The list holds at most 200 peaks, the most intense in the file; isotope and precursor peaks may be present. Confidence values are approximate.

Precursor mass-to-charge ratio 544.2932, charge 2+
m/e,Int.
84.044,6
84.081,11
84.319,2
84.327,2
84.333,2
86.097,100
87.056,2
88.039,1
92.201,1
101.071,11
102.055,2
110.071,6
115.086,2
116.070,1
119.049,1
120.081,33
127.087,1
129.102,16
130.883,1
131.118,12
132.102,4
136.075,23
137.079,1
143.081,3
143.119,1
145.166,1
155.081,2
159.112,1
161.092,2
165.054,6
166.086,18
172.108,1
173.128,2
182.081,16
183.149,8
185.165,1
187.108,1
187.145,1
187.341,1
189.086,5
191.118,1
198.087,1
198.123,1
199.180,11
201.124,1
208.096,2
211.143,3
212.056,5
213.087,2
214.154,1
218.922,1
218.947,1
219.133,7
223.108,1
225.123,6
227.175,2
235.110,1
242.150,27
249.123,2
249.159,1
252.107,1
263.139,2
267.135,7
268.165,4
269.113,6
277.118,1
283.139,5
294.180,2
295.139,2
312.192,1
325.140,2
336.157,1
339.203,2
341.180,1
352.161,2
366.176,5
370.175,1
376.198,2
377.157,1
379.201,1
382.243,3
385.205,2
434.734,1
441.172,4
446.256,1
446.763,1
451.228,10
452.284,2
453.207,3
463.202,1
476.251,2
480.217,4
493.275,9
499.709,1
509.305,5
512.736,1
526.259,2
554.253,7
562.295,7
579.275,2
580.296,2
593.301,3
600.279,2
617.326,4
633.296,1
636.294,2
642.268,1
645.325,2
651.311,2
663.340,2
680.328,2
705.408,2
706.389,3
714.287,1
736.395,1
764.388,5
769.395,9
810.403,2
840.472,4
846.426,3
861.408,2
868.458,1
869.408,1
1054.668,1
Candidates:
- IQPIGPQSTF [0.99]
PTMs: none | Chemical formula: C50H78N12O15 | Theoretical neutral mass: 1086.5710 Da | Precursor mass error: +0.8 ppm | Explained intensity: 44% | Protein match: Tectonin beta-propeller repeat-containing protein 2 (TECPR2, O15040) | Location: 630-639 | Organism: Homo sapiens
Identified fragments: 166.086 y1, 267.135 y2, 579.275 y5, 636.294 y6, 846.426 y8, 242.150 b2, 339.203 b3, 452.284 b4, 509.305 b5, 249.123 y2-H2O, 336.157 y3-H2O, 225.123 b2-NH3, 214.154 a2, 268.165 int. PIG, 283.139 int. GPQ, 493.275 int. PIGPQ, 84.044 immonium Q-NH3, 86.097 immonium L/I, 101.071 immonium Q, 120.081 immonium F

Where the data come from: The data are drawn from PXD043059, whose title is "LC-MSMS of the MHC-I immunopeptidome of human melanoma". Species of origin: Homo sapiens. Sample conditions: extract: MHC class I immunoprecipitated peptides. Was there a digestion step? No, the peptides were measured without protease treatment. Instrument: orbitrap.